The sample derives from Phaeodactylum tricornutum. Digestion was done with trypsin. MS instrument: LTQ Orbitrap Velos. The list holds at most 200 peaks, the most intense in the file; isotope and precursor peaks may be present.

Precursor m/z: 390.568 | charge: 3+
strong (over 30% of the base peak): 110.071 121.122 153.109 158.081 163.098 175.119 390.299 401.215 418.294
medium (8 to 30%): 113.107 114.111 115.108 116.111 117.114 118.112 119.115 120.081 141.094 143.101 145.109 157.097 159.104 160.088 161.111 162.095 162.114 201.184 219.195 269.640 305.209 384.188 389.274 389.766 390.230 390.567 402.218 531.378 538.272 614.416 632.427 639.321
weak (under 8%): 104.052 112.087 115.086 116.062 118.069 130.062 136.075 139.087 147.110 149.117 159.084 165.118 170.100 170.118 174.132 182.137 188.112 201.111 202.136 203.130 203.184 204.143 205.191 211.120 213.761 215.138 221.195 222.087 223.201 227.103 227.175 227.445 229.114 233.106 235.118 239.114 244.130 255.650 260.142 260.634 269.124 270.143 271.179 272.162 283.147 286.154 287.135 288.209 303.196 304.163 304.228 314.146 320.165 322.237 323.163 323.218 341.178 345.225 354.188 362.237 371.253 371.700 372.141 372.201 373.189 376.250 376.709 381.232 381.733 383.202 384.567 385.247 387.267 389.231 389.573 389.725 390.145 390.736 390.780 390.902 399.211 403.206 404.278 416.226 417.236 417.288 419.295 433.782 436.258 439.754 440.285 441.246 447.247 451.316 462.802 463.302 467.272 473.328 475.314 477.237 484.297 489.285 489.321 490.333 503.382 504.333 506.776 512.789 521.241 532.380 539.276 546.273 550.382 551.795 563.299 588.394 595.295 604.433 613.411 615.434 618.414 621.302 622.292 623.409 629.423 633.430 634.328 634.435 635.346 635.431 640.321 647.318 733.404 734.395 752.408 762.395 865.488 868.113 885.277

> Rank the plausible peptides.
(+304.21)-LLTHPER (near certain, 99%)

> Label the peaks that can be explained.
immonium H: 110.07
immonium R-NH3: 112.09
reporter ion: 113.11
reporter ion: 114.11
reporter ion: 115.11
reporter ion: 116.11
reporter ion: 117.11
reporter ion: 118.11
reporter ion: 119.12
reporter ion: 121.12
y1: 175.12
y3++: 201.11
int TH-CO: 211.12
int LT: 215.14
int PE: 227.10
int HP: 235.12
int TH: 239.11
y4-H2O++: 260.63
y4++: 269.64
y4++ isotope: 270.14
y2-H2O: 286.15
y2-NH3: 287.14
y2: 304.16
y5++: 320.17
y6++: 376.71
y3-H2O: 383.20
y3-NH3: 384.19
precursor-H2O+++: 384.57
b4++: 385.25
precursor+++: 390.57
precursor+++ isotope: 390.90
y3: 401.22
y3 isotope: 402.22
b1: 418.29
b1 isotope: 419.30
b6-H2O++: 489.29
a2: 503.38
y4-NH3: 521.24
b2: 531.38
b2 isotope: 532.38
y4: 538.27
y4 isotope: 539.28
a3: 604.43
b3-H2O: 614.42
y5-H2O: 621.30
y5-NH3: 622.29
b3: 632.43
b3 isotope: 633.43
b3 2nd isotope: 634.44
y5: 639.32
y5 isotope: 640.32
y6-H2O: 734.40
y6: 752.41

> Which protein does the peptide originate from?
Magnesium transporter (PTTT1_LOCUS36231, A0A8J9SDU4), residues 8 to 14.